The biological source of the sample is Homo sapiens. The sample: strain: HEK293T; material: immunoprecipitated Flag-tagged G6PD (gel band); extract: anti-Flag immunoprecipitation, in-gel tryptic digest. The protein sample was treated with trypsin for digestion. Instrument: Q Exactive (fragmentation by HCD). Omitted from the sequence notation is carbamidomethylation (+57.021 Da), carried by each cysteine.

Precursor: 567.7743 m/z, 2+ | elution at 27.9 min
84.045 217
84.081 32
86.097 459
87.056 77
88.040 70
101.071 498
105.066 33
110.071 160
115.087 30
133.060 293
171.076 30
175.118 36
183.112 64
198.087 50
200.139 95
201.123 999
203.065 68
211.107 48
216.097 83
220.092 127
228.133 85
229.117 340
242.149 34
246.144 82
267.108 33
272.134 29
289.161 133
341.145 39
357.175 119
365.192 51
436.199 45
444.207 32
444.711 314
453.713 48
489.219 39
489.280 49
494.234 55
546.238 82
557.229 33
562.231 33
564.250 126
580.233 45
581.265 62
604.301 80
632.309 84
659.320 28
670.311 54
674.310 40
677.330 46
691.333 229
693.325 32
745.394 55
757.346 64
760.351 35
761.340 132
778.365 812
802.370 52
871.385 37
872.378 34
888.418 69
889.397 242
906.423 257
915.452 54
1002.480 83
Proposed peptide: DLQSSDRLSN
Confidence: 99%
Other contenders: nothing close
Modified residues: none
Formula: C44H75N15O20
Monoisotopic mass: 1133.5313 Da
Intensity explained: 76%
Bond coverage: 8 of 9
Source protein: Glucose-6-phosphate 1-dehydrogenase (G6PD, P11413)
Position in protein: 176-185
Observed mass: 1133.534 Da
Termini: one end was not made by the enzyme
Order not fixed by the main ion series: D1-L2
Peak annotations:
- 84.045: immonium Q-NH3
- 86.097: immonium L/I
- 87.056: immonium N
- 88.040: a1
- 101.071: immonium Q
- 133.060: y1
- 198.087: QS-H2O internal
- 201.123: a2
- 203.065: y2-NH3
- 211.107: b2-H2O
- 216.097: QS internal
- 220.092: y2
- 229.117: b2
- 242.149: LQ internal
- 272.134: DR internal
- 357.175: b3
- 444.207: b4
- 444.711: y8-H2O 2+
- 453.713: y8 2+
- 489.280: y4
- 604.301: y5
- 674.310: y6-NH3
- 691.333: y6
- 760.351: y7-H2O
- 761.340: y7-NH3
- 778.365: y7
- 802.370: b7
- 888.418: y8-H2O
- 889.397: y8-NH3
- 906.423: y8
- 915.452: b8
- 1002.480: b9